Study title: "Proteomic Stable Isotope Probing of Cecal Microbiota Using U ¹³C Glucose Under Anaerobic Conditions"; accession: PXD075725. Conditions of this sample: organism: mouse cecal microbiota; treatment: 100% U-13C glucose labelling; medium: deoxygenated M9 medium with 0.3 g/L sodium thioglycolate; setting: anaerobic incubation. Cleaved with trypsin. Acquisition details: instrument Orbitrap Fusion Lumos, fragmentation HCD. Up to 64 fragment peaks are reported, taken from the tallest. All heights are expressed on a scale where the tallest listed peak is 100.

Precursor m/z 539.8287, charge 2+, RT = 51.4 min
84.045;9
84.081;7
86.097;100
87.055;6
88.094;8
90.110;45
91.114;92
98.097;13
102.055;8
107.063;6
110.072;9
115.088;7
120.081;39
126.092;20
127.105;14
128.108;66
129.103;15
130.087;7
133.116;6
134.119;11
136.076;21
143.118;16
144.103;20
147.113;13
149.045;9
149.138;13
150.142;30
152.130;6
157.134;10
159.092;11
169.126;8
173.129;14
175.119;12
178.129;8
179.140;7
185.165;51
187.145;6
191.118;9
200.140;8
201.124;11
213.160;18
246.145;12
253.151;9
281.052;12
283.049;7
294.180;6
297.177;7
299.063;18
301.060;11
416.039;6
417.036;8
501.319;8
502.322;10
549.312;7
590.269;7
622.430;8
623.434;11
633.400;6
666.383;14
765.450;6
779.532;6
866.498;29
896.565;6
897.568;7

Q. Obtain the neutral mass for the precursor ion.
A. 1077.643 Da, where the mass equals 2 times (m/z − 1.00728).

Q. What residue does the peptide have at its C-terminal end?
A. It is lysine (K).

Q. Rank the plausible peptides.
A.
1. LVTVATSLFK [99%]

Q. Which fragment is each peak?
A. 147.113 is y1 +K, 294.180 is y2 +F, 666.383 is y6, 765.450 is y7 +V, 866.498 is y8 +T, 213.160 is b2 +LV, 129.103 is y1-H2O, 130.087 is y1-NH3, 185.165 is a2, 84.081 is imm(K-NH3), 86.097 is imm(L/I), 120.081 is imm(F)